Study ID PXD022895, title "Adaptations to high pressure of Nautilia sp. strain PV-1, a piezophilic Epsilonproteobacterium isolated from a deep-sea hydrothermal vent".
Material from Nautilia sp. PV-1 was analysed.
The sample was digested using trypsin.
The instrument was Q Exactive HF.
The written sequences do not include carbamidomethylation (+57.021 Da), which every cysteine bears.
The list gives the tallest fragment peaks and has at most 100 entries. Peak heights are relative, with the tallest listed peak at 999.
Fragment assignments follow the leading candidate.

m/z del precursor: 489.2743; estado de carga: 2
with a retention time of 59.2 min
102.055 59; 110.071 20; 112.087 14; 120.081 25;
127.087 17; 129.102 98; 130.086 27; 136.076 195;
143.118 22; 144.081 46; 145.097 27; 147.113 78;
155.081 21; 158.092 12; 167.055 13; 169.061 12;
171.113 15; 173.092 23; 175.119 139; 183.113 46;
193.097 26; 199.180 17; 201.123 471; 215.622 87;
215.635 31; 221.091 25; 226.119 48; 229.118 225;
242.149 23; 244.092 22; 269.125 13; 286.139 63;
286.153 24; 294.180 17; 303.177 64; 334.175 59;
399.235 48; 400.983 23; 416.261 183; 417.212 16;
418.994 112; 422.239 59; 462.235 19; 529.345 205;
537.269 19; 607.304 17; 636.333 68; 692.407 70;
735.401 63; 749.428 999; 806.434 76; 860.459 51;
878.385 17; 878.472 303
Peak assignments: [(175.12, "y1"), (303.18, "y2"), (416.26, "y3"), (529.35, "y4"), (692.41, "y5"), (749.43, "y6"), (878.47, "y7"), (229.12, "b2"), (286.14, "b3"), (158.09, "y1-NH3"), (286.15, "y2-NH3"), (399.24, "y3-NH3"), (860.46, "y7-H2O"), (201.12, "a2"), (193.10, "GY-CO internal"), (221.09, "GY internal"), (242.15, "IQ internal"), (334.18, "GYI internal"), (102.06, "immonium E"), (112.09, "immonium R-NH3"), (136.08, "immonium Y")]
Assignment: VEGYIIQR
Assignment confidence: 0.99
Competing matches: -
Modifications: none; Intensity explained: 73%; Cleavages seen: 7 of 7; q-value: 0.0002